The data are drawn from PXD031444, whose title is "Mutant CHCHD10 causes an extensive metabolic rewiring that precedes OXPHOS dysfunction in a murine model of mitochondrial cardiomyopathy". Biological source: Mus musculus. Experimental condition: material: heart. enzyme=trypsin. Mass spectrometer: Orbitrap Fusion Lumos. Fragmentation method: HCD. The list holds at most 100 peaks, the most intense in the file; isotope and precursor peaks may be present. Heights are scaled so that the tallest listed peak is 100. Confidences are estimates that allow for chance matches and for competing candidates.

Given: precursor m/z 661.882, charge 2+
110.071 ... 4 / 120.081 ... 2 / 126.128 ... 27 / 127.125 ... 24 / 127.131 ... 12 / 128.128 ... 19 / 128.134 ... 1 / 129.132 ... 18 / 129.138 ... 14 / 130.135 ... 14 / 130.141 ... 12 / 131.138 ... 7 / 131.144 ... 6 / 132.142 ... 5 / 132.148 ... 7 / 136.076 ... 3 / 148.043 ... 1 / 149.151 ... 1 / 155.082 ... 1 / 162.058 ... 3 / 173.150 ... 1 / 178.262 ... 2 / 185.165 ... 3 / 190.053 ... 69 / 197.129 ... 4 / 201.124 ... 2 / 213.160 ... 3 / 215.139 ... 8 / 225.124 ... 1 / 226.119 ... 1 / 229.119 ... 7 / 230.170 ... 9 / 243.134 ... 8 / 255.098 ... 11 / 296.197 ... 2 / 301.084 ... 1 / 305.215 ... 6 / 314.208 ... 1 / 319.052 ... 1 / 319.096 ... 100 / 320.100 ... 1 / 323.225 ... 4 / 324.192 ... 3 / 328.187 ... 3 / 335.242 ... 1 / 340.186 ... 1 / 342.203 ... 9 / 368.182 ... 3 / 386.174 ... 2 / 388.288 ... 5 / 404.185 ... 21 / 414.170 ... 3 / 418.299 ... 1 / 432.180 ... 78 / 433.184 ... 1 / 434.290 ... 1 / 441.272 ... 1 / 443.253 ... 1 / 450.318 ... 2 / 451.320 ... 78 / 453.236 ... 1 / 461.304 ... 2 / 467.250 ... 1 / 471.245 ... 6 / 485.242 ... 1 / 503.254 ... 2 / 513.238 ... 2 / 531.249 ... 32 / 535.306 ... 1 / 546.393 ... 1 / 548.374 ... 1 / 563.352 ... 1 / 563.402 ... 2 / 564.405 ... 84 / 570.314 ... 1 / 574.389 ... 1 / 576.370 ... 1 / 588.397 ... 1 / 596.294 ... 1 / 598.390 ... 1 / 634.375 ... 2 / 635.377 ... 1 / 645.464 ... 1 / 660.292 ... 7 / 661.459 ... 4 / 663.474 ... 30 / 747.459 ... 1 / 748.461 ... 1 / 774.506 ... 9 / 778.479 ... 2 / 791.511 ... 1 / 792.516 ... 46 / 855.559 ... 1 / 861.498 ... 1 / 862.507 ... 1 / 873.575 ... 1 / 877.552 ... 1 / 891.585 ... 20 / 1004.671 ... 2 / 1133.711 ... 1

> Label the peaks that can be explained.
y1 = 451.320; y2 = 564.405; y4 = 792.516; y5 = 891.585; y6 = 1004.671; y7 = 1133.711; b1 = 190.053; b2 = 319.096; b3 = 432.180; b4 = 531.249; y1-NH3 = 434.290; y2-H2O = 546.393; y3-H2O = 645.464; y4-H2O = 774.506; y5-H2O = 873.575; b2-CH4SO = 255.098; b2-H2O = 301.084; b3-CH4SO = 368.182; b3-H2O = 414.170; b4-CH4SO = 467.250; b4-H2O = 513.238; b5-CH4SO = 596.294; a1 = 162.058; a3 = 404.185; a4 = 503.254; internal LV-CO = 185.165; internal VE-CO = 201.124; internal LV = 213.160; internal EL-CO = 215.139; internal EL-H2O = 225.124; internal VE = 229.119; internal EL = 243.134; internal ELV-H2O = 324.192; internal VEV = 328.187; internal ELV = 342.203; internal LVEV = 441.272; internal ELVE = 471.245; tag ion = 305.215; tag reporter = 126.128; tag reporter = 127.125; tag reporter = 127.131; tag reporter = 128.128; tag reporter = 128.134; tag reporter = 129.132; tag reporter = 129.138; tag reporter = 130.135; tag reporter = 130.141; tag reporter = 131.138; tag reporter = 131.144; tag reporter = 132.142; tag reporter = 132.148; b2 isotope = 320.100; b3 isotope = 433.184

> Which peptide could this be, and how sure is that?
(+42.01)-M(+15.99)ELVEVLK(+304.21) - secure

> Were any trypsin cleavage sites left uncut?
Zero missed sites.

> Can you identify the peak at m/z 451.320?
m/z 451.320 is labelled y1, which refers to the last residue (K), charge 1+.

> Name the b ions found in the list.
b1, b2, b3 and b4.

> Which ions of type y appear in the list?
y1, y2, y4, y5, y6 and y7.